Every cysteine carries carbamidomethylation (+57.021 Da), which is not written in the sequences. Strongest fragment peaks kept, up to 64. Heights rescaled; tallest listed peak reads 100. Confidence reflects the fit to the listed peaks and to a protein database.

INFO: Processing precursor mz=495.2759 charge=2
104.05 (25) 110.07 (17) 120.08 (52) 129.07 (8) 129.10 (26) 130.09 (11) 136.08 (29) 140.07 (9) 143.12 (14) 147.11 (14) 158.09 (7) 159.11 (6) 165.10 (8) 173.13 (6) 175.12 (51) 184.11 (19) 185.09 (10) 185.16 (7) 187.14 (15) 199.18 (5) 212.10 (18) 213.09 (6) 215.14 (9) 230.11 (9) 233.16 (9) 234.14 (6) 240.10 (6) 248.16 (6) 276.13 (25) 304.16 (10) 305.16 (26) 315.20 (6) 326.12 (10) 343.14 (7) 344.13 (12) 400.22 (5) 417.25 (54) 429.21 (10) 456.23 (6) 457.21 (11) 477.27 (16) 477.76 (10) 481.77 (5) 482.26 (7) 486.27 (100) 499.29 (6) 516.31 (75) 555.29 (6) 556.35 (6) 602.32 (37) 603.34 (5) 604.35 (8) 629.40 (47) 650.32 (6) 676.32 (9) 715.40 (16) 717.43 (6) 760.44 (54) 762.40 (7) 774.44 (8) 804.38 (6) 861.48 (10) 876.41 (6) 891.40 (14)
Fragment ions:
175.12	y1
304.16	y2
417.25	y3
516.31	y4
629.40	y5
315.20	y5 2+
760.44	y6
861.48	y7
230.11	b2
158.09	y1-NH3
400.22	y3-NH3
499.29	y4-NH3
212.10	b2-H2O
213.09	b2-NH3
343.14	b3-H2O
344.13	b3-NH3
456.23	b4-H2O
457.21	b4-NH3
555.29	b5-H2O
486.27	p-H2O 2+
104.05	imm(M)
ID: QTMLVLER (0.99)
Formula: C42H76N12O13S
Monoisotopic mass: 988.5376 Da
Cleavages seen: 7 of 7
Neutral mass: 988.537 Da

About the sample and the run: The sample was sourced from Cricetulus griseus. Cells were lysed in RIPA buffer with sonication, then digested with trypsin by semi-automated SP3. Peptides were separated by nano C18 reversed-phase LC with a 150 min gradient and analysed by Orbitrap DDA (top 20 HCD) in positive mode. Sample details: strain: CHO-K1 (monoclonal antibody producing); material: cells; medium: SFM-II; treatment: 37 °C (no shift). Enzyme used for proteolysis: trypsin. MS2 spectra: HCD, acquired on Orbitrap Eclipse.